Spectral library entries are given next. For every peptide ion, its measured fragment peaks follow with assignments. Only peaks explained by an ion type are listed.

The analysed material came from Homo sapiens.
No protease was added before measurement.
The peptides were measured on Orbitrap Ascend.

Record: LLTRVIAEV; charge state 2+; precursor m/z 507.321
mz:118.09 | relInt:9 | ann:y1
mz:173.09 | relInt:9 | ann:AE-CO internal
mz:185.17 | relInt:4 | ann:VI-CO internal
mz:199.18 | relInt:23 | ann:a2
mz:201.09 | relInt:11 | ann:AE internal
mz:213.16 | relInt:4 | ann:VI internal
mz:227.18 | relInt:7 | ann:b2
mz:229.12 | relInt:33 | ann:y2-H2O
mz:318.17 | relInt:4 | ann:y3
mz:439.78 | relInt:4 | ann:b8-H2O++
mz:484.33 | relInt:7 | ann:b4
mz:583.39 | relInt:16 | ann:b5
mz:668.48 | relInt:22 | ann:a6
mz:696.48 | relInt:35 | ann:b6
mz:739.52 | relInt:16 | ann:a7
mz:749.51 | relInt:4 | ann:b7-H2O
mz:767.51 | relInt:71 | ann:b7
mz:769.46 | relInt:4 | ann:y7-H2O
mz:787.47 | relInt:61 | ann:y7
mz:868.57 | relInt:22 | ann:a8
mz:878.55 | relInt:4 | ann:b8-H2O
mz:896.56 | relInt:100 | ann:b8
mz:900.55 | relInt:15 | ann:y8
Estimated confidence: 0.99

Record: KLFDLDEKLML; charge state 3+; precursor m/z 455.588
mz:132.10 | relInt:29 | ann:y1
mz:225.16 | relInt:8 | ann:b2-NH3
mz:263.14 | relInt:10 | ann:y2
mz:353.22 | relInt:10 | ann:EKL-H2O internal
mz:371.23 | relInt:8 | ann:EKL internal
mz:389.26 | relInt:9 | ann:b3
mz:486.26 | relInt:28 | ann:b8-H2O++
mz:491.21 | relInt:7 | ann:FDLD internal
mz:502.27 | relInt:7 | ann:EKLM internal
mz:504.28 | relInt:100 | ann:b4
mz:504.32 | relInt:8 | ann:y4
mz:551.81 | relInt:20 | ann:b9++
mz:589.37 | relInt:7 | ann:a5
mz:615.36 | relInt:7 | ann:y5-H2O
mz:617.37 | relInt:14 | ann:b5
mz:633.36 | relInt:11 | ann:y5
mz:732.39 | relInt:15 | ann:b6
mz:748.39 | relInt:9 | ann:y6
mz:843.43 | relInt:18 | ann:b7-H2O
mz:861.44 | relInt:49 | ann:b7
mz:989.54 | relInt:25 | ann:b8
Estimated confidence: 0.99